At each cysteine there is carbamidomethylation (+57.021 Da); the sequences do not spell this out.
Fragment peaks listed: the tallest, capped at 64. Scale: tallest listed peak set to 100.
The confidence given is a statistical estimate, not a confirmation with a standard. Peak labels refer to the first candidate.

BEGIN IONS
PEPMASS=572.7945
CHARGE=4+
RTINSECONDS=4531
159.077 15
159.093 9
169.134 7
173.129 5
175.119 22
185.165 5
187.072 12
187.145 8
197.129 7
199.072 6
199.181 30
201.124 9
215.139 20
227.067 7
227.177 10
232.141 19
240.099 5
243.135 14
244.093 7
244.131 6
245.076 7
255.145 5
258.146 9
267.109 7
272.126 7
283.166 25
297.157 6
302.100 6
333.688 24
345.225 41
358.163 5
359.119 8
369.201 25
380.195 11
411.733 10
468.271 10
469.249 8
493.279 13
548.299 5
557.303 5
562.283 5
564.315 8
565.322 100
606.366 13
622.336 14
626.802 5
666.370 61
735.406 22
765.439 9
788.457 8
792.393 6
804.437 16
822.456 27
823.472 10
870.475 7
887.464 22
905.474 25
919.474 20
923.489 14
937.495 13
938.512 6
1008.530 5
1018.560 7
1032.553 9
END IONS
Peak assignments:
175.12 → y1
232.14 → y2
369.20 → y3
468.27 → y4
565.32 → y5
283.17 → y5(2+)
666.37 → y6
333.69 → y6(2+)
765.44 → y7
822.46 → y8
411.73 → y8(2+)
937.50 → y9
469.25 → y9(2+)
1008.53 → y10
562.28 → y11(2+)
626.80 → y12(2+)
227.18 → b2
493.28 → b4
606.37 → b5
735.41 → b6
923.49 → b8
548.30 → y5-NH3
919.47 → y9-H2O
905.47 → b8-H2O
1018.56 → b9-H2O
199.18 → a2
159.08 → int DA-CO
169.13 → int PV-CO
173.13 → int VT-CO
187.07 → int DA
187.15 → int TL-CO
197.13 → int PV
201.12 → int VT
215.14 → int TL
227.07 → int ED-H2O
243.14 → int IE
244.09 → int ADG
245.08 → int ED
258.15 → int GVT
267.11 → int EH
272.13 → int DGV
302.10 → int DAD
358.16 → int LED
359.12 → int DADG
380.20 → int IEH
First choice: IIEHLESTLEDADGVTPVHGR
Chance of being right: 99%
Modifications: none; Molecular formula: C98H158N28O35; Error: +1.9 ppm; Matched intensity: 78%; Protein match: 26S proteasome non-ATPase regulatory subunit 13 (693113, Q2F5J1); Residues: 142-162; Measured neutral mass: 2287.149 Da; Order not shown by the fragments: E3-H4, S7-T8

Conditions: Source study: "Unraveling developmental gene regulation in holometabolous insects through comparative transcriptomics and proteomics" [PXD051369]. Sample from Bombyx mori. Sample details: material: whole animal; time: pupa, day 3 post-pupation; stage: pupa. Peptides were produced with trypsin as the protease. Measured on Orbitrap Exploris 480 (HCD).